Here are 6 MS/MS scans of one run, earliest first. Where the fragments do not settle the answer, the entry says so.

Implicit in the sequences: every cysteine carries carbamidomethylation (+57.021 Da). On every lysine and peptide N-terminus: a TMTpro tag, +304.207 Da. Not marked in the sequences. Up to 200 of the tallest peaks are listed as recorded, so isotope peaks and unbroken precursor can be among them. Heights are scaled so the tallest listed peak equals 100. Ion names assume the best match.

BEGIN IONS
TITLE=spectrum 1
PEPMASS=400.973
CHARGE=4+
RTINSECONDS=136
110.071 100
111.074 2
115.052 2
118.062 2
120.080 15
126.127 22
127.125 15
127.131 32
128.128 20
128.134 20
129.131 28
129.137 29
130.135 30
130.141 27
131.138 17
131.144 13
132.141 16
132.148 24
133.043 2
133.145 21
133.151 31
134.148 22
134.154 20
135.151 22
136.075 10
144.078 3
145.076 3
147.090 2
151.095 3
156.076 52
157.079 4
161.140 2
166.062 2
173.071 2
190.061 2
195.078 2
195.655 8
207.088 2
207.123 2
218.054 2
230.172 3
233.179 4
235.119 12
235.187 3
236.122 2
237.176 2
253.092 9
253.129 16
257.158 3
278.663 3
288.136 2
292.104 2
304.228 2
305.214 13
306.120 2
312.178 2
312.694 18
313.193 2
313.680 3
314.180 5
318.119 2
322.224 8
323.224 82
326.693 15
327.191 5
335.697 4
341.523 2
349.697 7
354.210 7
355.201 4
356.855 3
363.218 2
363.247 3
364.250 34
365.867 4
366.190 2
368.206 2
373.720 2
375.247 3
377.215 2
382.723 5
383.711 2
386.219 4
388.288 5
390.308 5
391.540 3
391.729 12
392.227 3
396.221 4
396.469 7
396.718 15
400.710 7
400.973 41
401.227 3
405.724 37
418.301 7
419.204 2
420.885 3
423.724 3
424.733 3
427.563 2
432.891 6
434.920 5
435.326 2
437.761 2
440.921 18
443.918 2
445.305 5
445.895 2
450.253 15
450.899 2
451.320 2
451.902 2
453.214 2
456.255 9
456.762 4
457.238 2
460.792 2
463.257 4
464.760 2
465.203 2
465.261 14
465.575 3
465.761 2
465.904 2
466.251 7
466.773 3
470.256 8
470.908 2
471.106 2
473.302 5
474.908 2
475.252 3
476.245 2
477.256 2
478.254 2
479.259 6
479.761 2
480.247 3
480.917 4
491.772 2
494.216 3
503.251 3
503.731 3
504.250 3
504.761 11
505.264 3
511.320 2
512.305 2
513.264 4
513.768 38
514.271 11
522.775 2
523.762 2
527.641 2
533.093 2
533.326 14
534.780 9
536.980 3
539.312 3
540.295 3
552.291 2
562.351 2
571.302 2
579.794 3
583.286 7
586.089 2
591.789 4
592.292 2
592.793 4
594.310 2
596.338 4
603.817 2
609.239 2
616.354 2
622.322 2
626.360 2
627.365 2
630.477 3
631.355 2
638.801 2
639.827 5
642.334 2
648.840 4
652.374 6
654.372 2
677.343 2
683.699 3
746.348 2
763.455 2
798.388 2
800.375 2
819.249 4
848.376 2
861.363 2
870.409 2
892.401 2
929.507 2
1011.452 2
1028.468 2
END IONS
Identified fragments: -
Top hit: no confident match

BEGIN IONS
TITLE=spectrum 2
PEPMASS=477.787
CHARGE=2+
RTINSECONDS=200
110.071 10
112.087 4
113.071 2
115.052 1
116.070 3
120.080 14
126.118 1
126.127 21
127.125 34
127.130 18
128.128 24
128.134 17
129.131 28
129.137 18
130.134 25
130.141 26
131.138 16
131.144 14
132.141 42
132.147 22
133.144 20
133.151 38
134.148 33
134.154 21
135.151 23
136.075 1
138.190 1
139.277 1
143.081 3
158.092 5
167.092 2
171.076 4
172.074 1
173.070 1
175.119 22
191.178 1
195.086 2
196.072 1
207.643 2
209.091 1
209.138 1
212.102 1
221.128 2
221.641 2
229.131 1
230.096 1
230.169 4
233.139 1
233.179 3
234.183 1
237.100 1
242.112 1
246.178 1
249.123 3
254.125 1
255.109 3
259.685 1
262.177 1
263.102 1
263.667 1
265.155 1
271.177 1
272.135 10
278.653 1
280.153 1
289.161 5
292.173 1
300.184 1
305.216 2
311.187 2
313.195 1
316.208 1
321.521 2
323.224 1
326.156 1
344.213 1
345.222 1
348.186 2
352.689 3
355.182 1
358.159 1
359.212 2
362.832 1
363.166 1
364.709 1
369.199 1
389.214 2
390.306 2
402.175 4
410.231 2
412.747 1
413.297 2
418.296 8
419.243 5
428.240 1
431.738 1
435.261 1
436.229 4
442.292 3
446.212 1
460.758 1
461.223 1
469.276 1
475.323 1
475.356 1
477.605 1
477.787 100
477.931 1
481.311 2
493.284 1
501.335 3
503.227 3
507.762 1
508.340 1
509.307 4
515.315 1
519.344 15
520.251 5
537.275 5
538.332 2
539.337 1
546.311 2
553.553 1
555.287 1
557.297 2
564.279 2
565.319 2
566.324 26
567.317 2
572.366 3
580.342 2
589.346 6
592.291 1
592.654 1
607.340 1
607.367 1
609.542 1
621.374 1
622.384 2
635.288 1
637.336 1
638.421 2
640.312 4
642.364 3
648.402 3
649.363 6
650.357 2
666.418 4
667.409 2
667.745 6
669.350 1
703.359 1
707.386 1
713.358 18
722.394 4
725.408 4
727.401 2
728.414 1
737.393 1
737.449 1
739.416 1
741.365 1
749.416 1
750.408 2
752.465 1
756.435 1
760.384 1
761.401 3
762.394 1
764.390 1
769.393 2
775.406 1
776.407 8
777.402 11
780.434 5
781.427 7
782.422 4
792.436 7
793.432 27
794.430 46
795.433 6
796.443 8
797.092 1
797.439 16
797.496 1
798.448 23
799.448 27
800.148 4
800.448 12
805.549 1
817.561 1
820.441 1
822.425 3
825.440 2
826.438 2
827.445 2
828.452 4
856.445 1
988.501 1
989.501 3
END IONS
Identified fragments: -
Top hit: not identified

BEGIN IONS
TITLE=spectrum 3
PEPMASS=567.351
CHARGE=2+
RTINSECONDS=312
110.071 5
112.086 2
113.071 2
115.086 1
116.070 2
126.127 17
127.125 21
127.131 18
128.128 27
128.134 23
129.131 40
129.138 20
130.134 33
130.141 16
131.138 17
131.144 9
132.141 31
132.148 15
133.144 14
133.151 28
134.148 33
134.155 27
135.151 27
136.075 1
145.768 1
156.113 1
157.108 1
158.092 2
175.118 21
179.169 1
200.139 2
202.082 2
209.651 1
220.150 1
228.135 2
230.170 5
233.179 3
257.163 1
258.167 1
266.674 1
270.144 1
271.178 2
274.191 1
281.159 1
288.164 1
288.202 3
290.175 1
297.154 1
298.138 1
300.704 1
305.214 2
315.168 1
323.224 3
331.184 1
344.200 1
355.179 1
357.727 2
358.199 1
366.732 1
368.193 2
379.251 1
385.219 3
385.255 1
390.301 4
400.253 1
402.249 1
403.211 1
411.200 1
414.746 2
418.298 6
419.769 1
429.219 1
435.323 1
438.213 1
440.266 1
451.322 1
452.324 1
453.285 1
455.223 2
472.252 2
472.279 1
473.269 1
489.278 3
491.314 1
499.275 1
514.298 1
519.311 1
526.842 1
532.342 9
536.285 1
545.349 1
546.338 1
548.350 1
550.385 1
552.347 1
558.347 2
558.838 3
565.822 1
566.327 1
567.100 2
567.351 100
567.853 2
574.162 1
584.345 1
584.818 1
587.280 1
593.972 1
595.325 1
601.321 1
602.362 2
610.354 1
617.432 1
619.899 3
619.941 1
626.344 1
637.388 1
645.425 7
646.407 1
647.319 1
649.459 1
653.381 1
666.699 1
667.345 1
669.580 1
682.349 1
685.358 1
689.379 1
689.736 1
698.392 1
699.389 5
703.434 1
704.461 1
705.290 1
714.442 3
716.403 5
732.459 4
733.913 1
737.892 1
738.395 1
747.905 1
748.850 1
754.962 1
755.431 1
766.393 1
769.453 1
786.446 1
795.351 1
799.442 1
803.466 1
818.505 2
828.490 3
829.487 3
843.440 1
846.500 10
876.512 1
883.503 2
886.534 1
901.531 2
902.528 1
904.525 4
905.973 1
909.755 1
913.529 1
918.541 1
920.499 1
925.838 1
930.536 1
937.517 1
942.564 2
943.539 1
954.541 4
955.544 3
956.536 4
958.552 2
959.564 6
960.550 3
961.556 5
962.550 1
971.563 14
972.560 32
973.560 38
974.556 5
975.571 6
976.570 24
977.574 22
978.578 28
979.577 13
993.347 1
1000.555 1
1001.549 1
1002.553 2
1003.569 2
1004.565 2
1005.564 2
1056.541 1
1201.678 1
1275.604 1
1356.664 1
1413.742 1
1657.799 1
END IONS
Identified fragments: y1 +R = 175.118, y2 +V = 274.191, y3 +Q = 402.249, y4 +S = 489.278, y5 +L = 602.362, y6 +N = 716.403, b1 +L = 418.298, b2 +N = 532.342, b3 +L = 645.425, b4 +S = 732.459, y1-18 = 157.108, y1-17 = 158.092, y2-17 = 257.163, y3-17 = 385.219, y4-17 = 472.252, y5-18 = 584.345, y6-18 = 698.392, b4-18 = 714.442, b6-17 = 942.564, a1 = 390.301, a3 = 617.432, a4 = 704.461, p-18^2+ = 558.347, p-17^2+ = 558.838, p^2+ = 567.351, int. NLS-18 = 297.154, int. NLS = 315.168, Imm-R-17 = 112.086, intact tag = 305.214, reporter ion = 126.127, reporter ion = 127.125, reporter ion = 127.131, reporter ion = 128.128, reporter ion = 128.134, reporter ion = 129.131, reporter ion = 129.138, reporter ion = 130.134, reporter ion = 130.141, reporter ion = 131.138, reporter ion = 131.144, reporter ion = 132.141, reporter ion = 132.148, reporter ion = 133.144, reporter ion = 133.151, reporter ion = 134.148, reporter ion = 134.155, reporter ion = 135.151, p^2+ 13C = 567.853
Top hit: LNLSQVR, 0.45

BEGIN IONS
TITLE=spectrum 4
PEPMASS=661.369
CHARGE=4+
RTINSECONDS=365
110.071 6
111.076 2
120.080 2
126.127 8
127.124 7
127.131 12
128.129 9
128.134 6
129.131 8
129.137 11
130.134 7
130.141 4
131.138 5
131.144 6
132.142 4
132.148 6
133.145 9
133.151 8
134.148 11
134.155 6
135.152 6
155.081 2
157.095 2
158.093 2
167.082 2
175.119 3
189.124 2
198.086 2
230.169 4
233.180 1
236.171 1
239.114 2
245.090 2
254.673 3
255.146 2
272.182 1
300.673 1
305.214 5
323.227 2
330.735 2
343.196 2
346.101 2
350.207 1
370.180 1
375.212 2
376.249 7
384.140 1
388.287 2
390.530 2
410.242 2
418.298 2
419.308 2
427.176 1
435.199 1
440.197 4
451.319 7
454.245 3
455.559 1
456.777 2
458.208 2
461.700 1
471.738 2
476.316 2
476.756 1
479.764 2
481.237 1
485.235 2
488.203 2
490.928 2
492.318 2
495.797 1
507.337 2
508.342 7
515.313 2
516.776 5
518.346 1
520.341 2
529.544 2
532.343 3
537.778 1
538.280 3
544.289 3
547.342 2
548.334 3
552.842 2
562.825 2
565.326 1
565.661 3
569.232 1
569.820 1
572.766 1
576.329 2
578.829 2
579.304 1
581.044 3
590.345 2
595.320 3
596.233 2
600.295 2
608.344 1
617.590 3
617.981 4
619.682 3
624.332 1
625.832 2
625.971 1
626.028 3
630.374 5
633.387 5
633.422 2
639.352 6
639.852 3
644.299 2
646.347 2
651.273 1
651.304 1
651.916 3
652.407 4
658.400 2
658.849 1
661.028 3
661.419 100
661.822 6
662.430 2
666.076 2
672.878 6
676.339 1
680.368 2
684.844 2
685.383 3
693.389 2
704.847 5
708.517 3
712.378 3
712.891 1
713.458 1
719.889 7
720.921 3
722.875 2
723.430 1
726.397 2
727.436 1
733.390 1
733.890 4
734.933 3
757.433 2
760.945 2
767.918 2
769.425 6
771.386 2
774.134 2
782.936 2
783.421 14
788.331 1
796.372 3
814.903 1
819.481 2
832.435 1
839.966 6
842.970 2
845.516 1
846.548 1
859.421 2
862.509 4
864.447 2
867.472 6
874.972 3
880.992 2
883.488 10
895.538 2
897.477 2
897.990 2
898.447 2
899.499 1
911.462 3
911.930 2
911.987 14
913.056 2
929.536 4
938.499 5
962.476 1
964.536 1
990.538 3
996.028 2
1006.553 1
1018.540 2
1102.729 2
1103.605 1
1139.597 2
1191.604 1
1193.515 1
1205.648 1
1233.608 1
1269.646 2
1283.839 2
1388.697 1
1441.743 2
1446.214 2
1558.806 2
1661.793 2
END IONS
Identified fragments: y1 +K = 451.319, y2 +G = 508.342, y2^2+ = 254.673, y5 +SGA = 723.430, y8 +SGP = 964.536, b1 +A = 376.249, b4 +PPD = 685.383, b12^2+ = 733.890, b13^2+ +V = 783.421, b14^2+ +L = 839.966, b15^2+ +S = 883.488, b16^2+ +G = 911.987, b15-17^2+ = 874.972, int. PRPVVL = 662.430, intact tag = 305.214, reporter ion = 126.127, reporter ion = 127.124, reporter ion = 127.131, reporter ion = 128.129, reporter ion = 128.134, reporter ion = 129.131, reporter ion = 129.137, reporter ion = 130.134, reporter ion = 130.141, reporter ion = 131.138, reporter ion = 131.144, reporter ion = 132.142, reporter ion = 132.148, reporter ion = 133.145, reporter ion = 133.151, reporter ion = 134.148, reporter ion = 134.155, reporter ion = 135.152
Top hit: APPDGMSGPRPVVLSGPSGAGK, 0.90

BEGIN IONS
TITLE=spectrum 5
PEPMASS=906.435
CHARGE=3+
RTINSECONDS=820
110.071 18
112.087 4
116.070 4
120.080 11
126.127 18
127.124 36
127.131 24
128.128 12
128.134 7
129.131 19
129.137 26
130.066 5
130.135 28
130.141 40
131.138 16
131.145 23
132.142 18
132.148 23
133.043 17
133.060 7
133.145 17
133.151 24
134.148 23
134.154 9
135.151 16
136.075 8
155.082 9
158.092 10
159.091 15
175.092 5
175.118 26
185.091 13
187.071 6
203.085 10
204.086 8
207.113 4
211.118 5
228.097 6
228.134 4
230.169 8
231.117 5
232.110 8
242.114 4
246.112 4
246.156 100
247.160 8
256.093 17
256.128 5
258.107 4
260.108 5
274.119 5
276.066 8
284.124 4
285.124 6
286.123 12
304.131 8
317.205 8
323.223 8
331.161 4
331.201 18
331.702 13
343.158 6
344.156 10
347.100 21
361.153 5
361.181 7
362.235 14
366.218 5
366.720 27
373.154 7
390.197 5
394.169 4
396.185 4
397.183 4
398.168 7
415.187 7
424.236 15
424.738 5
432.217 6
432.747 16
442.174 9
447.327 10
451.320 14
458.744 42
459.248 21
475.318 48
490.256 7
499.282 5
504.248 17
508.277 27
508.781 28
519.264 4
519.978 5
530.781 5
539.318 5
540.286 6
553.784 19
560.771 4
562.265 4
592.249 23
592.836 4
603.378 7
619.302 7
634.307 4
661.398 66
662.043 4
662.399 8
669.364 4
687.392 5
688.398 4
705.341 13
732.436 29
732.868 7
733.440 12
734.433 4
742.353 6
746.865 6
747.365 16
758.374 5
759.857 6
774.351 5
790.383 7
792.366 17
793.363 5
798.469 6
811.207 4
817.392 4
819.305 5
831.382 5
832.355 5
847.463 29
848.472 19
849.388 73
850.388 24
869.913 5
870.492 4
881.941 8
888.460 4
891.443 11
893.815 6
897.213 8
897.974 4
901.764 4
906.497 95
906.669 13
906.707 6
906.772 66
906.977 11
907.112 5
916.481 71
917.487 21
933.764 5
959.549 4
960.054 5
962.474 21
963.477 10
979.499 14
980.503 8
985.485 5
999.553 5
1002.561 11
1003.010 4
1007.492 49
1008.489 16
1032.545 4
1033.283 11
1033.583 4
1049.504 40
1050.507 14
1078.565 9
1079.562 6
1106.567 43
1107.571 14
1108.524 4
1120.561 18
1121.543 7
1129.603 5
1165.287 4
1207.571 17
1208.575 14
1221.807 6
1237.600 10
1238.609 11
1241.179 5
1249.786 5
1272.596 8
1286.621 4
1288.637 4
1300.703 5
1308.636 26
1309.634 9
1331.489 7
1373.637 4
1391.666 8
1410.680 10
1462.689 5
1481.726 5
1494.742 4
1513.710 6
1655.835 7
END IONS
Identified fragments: -
Top hit: no reliable match

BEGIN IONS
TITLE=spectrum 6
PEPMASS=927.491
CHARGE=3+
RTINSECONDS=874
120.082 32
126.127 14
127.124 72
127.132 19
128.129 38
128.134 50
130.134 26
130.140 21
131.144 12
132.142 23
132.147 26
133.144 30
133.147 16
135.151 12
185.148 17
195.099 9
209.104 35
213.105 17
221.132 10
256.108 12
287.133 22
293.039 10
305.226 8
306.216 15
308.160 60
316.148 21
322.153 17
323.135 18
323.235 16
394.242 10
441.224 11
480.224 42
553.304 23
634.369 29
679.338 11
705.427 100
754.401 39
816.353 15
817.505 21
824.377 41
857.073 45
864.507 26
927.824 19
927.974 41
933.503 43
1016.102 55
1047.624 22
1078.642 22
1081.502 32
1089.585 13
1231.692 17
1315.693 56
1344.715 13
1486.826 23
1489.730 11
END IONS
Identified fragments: -
Top hit: no confident match

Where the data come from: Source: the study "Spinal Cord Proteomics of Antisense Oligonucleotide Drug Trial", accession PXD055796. Species of origin: Homo sapiens. Experimental condition: run type: fraction series; material: spinal cord tissue; extract: high-pH reversed-phase peptide fraction; fraction: 06. Proteins were digested with trypsin. The instrument was Orbitrap Astral, and the fragmentation method was HCD.